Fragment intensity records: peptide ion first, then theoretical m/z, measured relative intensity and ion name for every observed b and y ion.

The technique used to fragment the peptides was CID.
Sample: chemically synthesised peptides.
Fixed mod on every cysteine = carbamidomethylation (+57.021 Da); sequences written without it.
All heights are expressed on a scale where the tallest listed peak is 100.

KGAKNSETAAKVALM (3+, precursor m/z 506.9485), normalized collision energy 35
150.058 <6> y1
186.124 <1> b2
193.132 <1> b4^2+
250.153 <1> b5^2+
257.161 <1> b3
263.142 <6> y2
281.175 <1> y5^2+
293.669 <1> b6^2+
316.694 <1> y6^2+
334.180 <1> y3
352.212 <1> y7^2+
358.190 <5> b7^2+
385.256 <2> b4
402.736 <3> y8^2+
408.714 <4> b8^2+
433.248 <2> y4
444.233 <6> b9^2+
467.257 <1> y9^2+
479.751 <6> b10^2+
510.773 <1> y10^2+
543.799 <4> b11^2+
561.343 <6> y5
586.331 <2> b6
593.333 <7> b12^2+
628.852 <12> b13^2+
631.842 <2> y12^2+
632.380 <21> y6
667.361 <6> y13^2+
685.394 <100> b14^2+
695.872 <66> y14^2+
703.417 <16> y7
715.373 <5> b7
804.465 <13> y8
816.421 <1> b8
887.458 <1> b9
933.507 <1> y9
958.495 <3> b10
1020.539 <1> y10
1086.590 <1> b11
1134.582 <1> y11
1185.659 <1> b12

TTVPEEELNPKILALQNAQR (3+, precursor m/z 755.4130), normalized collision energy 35
302.171 <1> b3
303.178 <1> y2
365.204 <1> y6^2+
374.215 <1> y3
399.224 <1> b4
457.264 <1> y8^2+
488.258 <1> y4
513.806 <1> y9^2+
528.266 <1> b5
577.854 <1> y10^2+
616.316 <1> y5
626.380 <1> y11^2+
657.309 <1> b6
676.359 <1> b12^2+
683.402 <2> y12^2+
729.400 <1> y6
732.901 <1> b13^2+
739.944 <1> y13^2+
768.419 <1> b14^2+
786.352 <1> b7
800.437 <1> y7
804.465 <1> y14^2+
868.986 <2> y15^2+
888.991 <1> b16^2+
899.436 <1> b8
913.521 <1> y8
933.508 <1> y16^2+
946.012 <1> b17^2+
982.034 <100> y17^2+
1013.479 <1> b9
1026.605 <1> y9
1031.568 <11> y18^2+
1045.560 <1> b19^2+
1082.092 <1> y19^2+
1110.531 <1> b10
1154.700 <1> y10
1238.626 <1> b11
1251.753 <1> y11
1351.710 <1> b12
1365.796 <1> y12
1464.794 <1> b13
1478.880 <1> y13
1535.832 <1> b14
1648.916 <1> b15

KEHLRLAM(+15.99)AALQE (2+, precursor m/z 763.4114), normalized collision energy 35
258.145 <6> b2
276.119 <4> y2
389.203 <5> y3
389.240 <5> b6^2+
395.204 <1> b3
460.240 <2> y4
498.276 <1> b8^2+
508.288 <2> b4
531.277 <2> y5
533.795 <3> b9^2+
566.313 <1> y10^2+
569.313 <16> b10^2+
625.856 <39> b11^2+
634.843 <9> y11^2+
664.389 <4> b5
678.313 <3> y6
689.885 <100> b12^2+
699.364 <10> y12^2+
749.350 <2> y7
777.473 <4> b6
848.510 <9> b7
862.434 <1> y8
995.545 <9> b8
1018.535 <4> y9
1066.583 <8> b9
1131.619 <3> y10
1137.620 <19> b10
1250.704 <21> b11
1268.678 <3> y11
1378.762 <1> b12
1397.721 <4> y12

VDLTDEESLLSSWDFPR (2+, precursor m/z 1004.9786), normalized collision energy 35
328.187 <1> b3
419.240 <25> y3
429.234 <1> b4
504.251 <1> y8^2+
534.267 <20> y4
544.261 <2> b5
604.309 <1> y10^2+
673.304 <3> b6
720.346 <41> y5
802.346 <8> b7
807.378 <51> y6
841.389 <3> y14^2+
889.379 <7> b8
894.410 <100> y7
897.931 <4> y15^2+
955.444 <1> y16^2+
1002.463 <1> b9
1007.495 <1> y8
1115.547 <46> b10
1120.579 <12> y9
1202.579 <11> b11
1207.611 <22> y10
1289.611 <3> b12
1336.653 <10> y11
1465.696 <6> y12
1475.690 <10> b13
1580.723 <4> y13
1590.717 <14> b14
1681.770 <2> y14
1737.785 <15> b15
1794.854 <1> y15
1834.838 <1> b16

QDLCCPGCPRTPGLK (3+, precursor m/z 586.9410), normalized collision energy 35
207.639 <1> y4^2+
244.093 <3> b2
258.163 <1> y5^2+
260.197 <1> y2
317.218 <1> y3
336.214 <1> y6^2+
357.177 <11> b3
384.740 <9> y7^2+
414.271 <3> y4
464.755 <8> y8^2+
493.266 <8> y9^2+
517.208 <9> b4
541.792 <100> y10^2+
621.808 <92> y11^2+
622.752 <9> b10^2+
671.420 <2> y6
673.276 <1> b11^2+
677.238 <2> b5
701.823 <43> y12^2+
721.802 <1> b12^2+
750.313 <3> b13^2+
758.365 <39> y13^2+
768.473 <6> y7
774.291 <1> b6
806.855 <7> b14^2+
815.879 <11> y14^2+
831.312 <2> b7
928.503 <2> y8
985.525 <1> y9
991.343 <1> b8
1082.578 <1> y10
1088.396 <1> b9
1242.608 <1> y11

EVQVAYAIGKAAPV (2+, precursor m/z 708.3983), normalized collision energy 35
215.139 <22> y2
229.118 <1> b2
286.176 <2> y3
328.211 <1> y7^2+
357.177 <1> b3
357.213 <1> y4
445.261 <1> y9^2+
456.245 <1> b4
485.308 <6> y5
527.282 <2> b5
530.295 <1> b10^2+
530.313 <1> y11^2+
542.330 <10> y6
565.814 <3> b11^2+
594.343 <1> y12^2+
601.332 <9> b12^2+
649.859 <5> b13^2+
655.414 <4> y7
690.346 <6> b6
726.451 <3> y8
761.383 <4> b7
874.467 <10> b8
889.514 <4> y9
931.488 <6> b9
960.551 <2> y10
1059.583 <3> b10
1059.620 <3> y11
1130.620 <6> b11
1187.678 <1> y12
1201.658 <100> b12
1298.710 <1> b13

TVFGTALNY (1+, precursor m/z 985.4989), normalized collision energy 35
296.124 <2> y2
348.192 <1> b3
405.213 <2> b4
409.208 <2> y3
480.245 <5> y4
506.261 <5> b5
577.298 <22> b6
581.293 <4> y5
638.314 <15> y6
690.382 <35> b7
785.383 <100> y7
804.425 <96> b8
884.451 <1> y8